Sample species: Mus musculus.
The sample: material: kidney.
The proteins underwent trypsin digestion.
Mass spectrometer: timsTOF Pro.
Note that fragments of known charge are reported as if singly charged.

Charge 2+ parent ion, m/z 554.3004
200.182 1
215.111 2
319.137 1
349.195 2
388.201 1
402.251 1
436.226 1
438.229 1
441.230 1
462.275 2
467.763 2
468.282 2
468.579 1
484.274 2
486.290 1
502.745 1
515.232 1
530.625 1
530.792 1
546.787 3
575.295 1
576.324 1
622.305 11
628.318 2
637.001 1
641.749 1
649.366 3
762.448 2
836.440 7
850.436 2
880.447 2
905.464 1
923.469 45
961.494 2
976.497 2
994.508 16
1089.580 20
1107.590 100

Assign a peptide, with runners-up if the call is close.
LASK[hydroxyisobutyryl]C[Carbamidomethyl]LAMK (prob. 0.90)

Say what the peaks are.
1107.590 is p+; 923.469 is y7+; 994.508 is y8+; 622.305 is y5+; 836.440 is y6+; 628.318 is b5-H2O+; 976.497 is y8-H2O+; 349.195 is y3+; 468.282 is b4-H2O+; 462.275 is y4+; 961.494 is b8+; 905.464 is y7-H2O+; 486.290 is b4+

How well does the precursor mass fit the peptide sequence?
A theoretical m/z of 554.2987 puts the error at +3.1 ppm.

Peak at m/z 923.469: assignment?
m/z 923.469, ion y7+, the last 7 residues (SKCLAMK), charge 1+.

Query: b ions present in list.
b4 and b8.